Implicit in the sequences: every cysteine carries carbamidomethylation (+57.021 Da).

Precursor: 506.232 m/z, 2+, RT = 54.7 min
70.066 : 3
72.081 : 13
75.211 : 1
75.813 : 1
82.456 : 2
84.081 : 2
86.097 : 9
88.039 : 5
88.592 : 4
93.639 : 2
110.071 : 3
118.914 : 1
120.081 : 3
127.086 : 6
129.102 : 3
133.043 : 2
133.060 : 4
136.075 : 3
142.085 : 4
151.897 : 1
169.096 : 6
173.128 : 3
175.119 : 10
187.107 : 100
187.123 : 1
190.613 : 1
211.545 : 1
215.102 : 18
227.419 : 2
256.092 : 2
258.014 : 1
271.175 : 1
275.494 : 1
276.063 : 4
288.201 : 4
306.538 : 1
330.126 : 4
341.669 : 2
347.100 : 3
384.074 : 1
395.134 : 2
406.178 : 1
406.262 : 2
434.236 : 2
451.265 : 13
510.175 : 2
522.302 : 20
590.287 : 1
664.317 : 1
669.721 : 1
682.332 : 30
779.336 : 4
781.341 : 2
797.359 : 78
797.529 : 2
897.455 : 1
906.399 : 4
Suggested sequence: DVDCAYIR (50%) / DVDCAYLR (50%)
Leucine and isoleucine cannot be told apart here.
Observed mass: 1010.449 Da
Assigned peaks under the best match: 72.081: Imm-V; 86.097: Imm-L/I; 88.039: a1; 133.043: Imm-C(cam); 136.075: Imm-Y; 175.119: y1; 187.107: a2; 215.102: b2; 271.175: y2-NH3; 276.063: DC internal; 288.201: y2; 330.126: b3; 341.669: y5(2+); 347.100: DCA internal; 434.236: y3-NH3; 451.265: y3; 522.302: y4; 682.332: y5; 797.359: y6

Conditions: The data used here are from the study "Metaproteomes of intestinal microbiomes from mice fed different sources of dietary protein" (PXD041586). Protease: trypsin. Which instrument and fragmentation? Q Exactive HF and HCD.